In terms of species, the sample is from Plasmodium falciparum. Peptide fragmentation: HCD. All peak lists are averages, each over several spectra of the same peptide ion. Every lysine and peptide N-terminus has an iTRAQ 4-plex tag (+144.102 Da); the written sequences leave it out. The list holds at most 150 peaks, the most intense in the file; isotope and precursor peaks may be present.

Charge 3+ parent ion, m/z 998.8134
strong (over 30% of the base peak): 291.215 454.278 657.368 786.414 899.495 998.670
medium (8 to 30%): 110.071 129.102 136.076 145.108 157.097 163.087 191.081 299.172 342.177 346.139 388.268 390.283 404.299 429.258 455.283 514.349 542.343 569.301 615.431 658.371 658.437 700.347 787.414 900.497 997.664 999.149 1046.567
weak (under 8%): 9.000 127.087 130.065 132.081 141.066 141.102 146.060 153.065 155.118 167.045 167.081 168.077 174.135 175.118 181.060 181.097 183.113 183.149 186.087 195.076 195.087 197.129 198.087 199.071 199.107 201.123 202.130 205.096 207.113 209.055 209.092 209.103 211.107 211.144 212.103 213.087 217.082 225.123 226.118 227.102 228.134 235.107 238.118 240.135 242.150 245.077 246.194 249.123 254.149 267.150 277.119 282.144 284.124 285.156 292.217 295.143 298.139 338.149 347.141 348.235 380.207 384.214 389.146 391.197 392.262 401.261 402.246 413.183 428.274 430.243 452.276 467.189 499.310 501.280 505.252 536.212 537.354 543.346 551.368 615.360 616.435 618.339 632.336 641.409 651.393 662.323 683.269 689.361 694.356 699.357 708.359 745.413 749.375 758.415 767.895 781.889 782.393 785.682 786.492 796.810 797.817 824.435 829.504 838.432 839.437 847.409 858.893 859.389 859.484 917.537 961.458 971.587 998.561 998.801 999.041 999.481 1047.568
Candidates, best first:
1. GINIDEIFMTHFLENDNFMDYK [almost certain, 99%]
Elemental formula: C130[13C]6H200N30[15N]2O40S2
Monoisotopic mass: 2993.4183 Da
Peak assignments:
110.071  imm(H)
136.076  imm(Y)
145.108  whole tag
174.135  a1
202.130  b1
217.082  internal DE-CO
228.134  internal IN
245.077  internal DE
285.156  y3^2
291.215  y1
292.217  y1 13C
401.261  a3
429.258  b3
454.278  y2
455.283  y2 13C
514.349  a4
542.343  b4
543.346  b4 13C
569.301  y3
657.368  b5
658.371  b5 13C
699.357  b11-H2O^2
700.347  y4
708.359  b11^2
758.415  a6
781.889  b12^2
782.393  b12^2 13C
786.414  b6
787.414  b6 13C
838.432  b13^2
847.409  y5
858.893  y12^2
859.389  y12^2 13C
899.495  b7
900.497  b7 13C
961.458  y6
998.801  precursor^3
999.149  precursor^3 13C
999.481  precursor^3 13C2
1046.567  b8
1047.568  b8 13C